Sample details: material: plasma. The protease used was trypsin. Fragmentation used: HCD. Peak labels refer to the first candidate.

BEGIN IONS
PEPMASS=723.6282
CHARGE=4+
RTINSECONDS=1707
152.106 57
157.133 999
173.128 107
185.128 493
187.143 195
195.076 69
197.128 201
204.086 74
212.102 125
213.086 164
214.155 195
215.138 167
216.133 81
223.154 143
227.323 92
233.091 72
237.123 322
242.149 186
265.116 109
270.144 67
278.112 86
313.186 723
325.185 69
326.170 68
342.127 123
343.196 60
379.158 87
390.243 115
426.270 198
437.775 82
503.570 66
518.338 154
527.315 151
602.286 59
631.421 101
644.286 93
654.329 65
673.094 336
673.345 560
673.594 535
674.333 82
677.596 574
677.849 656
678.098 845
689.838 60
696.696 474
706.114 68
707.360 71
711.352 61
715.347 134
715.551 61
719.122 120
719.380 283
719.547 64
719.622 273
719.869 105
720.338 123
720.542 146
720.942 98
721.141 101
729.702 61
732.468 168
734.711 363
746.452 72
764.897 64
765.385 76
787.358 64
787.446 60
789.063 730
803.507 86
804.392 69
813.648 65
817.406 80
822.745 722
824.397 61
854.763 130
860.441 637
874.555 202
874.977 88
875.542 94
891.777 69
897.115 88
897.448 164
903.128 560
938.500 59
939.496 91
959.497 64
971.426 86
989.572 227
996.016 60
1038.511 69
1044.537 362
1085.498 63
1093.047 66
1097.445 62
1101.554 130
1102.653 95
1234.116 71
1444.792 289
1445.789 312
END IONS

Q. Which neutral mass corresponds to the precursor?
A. That works out to 2890.484 Da: (m/z − 1.00728) × 4.

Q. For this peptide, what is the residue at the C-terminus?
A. K = lysine.

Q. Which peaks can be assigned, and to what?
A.
a2 157.133
b2 185.128
internal-LT-CO 187.143
internal-LT-H2O 197.128
internal-NP 212.102
internal-PD 213.086
internal-IQ-CO 214.155
internal-LT 215.138
internal-SK 216.133
internal-TY-CO 237.123
internal-IQ 242.149
internal-TY 265.116
internal-YN 278.112
b3 313.186
internal-QLT-H2O 325.185
internal-PDE 342.127
internal-QLT 343.196
internal-TYN 379.158
y3 390.243
b4 426.270
y8^2+ 437.775
y4 518.338
b5 527.315
y5 631.421
internal-PDESSK 644.286
y24^4+ 677.596
y24^4+ iso1 677.849
y24^4+ iso2 678.098
y19^3+ 696.696
b13-H2O^2+ 715.347
precursor-H2O^4+ 719.122
precursor-H2O^4+ iso1 719.380
y6 732.468
y20^3+ 734.711
y21^3+ 789.063
y7 803.507
y22^3+ 822.745
y23^3+ 860.441
y24^3+ 903.128
y17^2+ 938.500
y9 989.572
y18^2+ 996.016
y19^2+ 1044.537
y20-NH3^2+ 1093.047
y20^2+ 1101.554
y10 1102.653
y13 1444.792
y13 iso1 1445.789

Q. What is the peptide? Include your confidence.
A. AIQLTYNPDESSKPNMIDAATLKSRK 99%